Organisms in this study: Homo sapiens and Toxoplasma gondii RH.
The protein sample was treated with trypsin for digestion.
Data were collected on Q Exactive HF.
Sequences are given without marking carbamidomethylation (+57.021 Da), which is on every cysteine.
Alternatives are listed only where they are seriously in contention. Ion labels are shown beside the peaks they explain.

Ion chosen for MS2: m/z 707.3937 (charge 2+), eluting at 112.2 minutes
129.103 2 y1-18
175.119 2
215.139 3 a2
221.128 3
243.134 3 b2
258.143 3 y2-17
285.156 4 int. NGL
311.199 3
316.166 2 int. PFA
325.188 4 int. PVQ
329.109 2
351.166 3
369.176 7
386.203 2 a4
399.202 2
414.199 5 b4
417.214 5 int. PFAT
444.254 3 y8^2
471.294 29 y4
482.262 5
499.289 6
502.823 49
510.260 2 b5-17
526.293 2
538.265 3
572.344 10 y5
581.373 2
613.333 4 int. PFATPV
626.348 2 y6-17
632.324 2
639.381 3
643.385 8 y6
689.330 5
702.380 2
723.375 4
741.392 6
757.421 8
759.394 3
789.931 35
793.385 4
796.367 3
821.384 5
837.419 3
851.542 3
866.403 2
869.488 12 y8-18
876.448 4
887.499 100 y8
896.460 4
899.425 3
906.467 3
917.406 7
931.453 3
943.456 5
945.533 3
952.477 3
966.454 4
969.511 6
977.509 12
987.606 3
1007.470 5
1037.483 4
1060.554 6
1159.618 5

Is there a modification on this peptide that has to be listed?
Nope.

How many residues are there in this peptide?
Residue count: 13.

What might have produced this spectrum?
1) LENGLPFATPVQK, 99%

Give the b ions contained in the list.
b2 and b4.